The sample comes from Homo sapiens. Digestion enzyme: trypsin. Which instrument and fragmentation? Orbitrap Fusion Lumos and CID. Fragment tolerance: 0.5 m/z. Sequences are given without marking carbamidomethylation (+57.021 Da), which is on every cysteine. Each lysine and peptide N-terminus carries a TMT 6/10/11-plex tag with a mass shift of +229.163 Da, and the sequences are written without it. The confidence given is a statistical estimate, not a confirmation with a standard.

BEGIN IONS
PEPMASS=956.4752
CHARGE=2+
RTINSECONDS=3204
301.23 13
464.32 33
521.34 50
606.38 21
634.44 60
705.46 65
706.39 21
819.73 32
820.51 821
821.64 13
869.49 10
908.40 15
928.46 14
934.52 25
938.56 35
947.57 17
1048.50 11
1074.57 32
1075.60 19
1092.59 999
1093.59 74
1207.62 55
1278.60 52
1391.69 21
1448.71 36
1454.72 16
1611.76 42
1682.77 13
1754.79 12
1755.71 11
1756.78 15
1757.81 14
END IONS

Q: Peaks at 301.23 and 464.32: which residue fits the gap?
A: The separation is 163.09, consistent with tyrosine (Y) at residue mass 163.06.

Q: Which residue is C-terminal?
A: Arginine (R).

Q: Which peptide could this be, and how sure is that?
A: AYGLADPSTTGQMSGAR (confident, 99%)

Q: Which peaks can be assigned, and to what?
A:
b1 301.23
b2 464.32
a4 606.38
b4 634.44
b5 705.46
y7 706.39
b6 820.51
b6 iso1 821.64
y11-H2O 1074.57
y11 1092.59
y11 iso1 1093.59
y12 1207.62
y13 1278.60
y15 1448.71
y16 1611.76